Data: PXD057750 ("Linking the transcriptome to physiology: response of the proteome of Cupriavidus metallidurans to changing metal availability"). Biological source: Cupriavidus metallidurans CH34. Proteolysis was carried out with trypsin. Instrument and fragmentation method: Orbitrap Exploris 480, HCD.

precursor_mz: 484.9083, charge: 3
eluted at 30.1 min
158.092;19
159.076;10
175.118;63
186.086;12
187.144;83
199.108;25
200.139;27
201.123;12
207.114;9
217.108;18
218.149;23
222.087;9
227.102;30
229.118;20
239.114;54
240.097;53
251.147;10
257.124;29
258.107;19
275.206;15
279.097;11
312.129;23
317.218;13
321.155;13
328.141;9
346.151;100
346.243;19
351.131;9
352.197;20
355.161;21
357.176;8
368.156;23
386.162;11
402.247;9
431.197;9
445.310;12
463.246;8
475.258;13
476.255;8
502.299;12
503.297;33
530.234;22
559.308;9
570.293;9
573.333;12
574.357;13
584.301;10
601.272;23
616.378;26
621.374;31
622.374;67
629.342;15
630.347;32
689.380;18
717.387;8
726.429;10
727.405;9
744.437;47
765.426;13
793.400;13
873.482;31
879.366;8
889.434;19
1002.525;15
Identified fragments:
275.206: y2+ +KK
346.243: y3+ +A
445.310: y4+ +V
574.357: y5+ +E
689.380: y6+ +D
312.129: b3+ +SSH
530.234: b5+ +FA
601.272: b6+ +A
879.366: b8+ +YD
Ranked matches: {"SSHFAAYDEVAKK": "highly likely"}
Matched intensity: 11% | Cleavages seen: 8 of 12 | Source protein: Glutamate-cysteine ligase (gshA, Q1LRU8) | Location: 211-223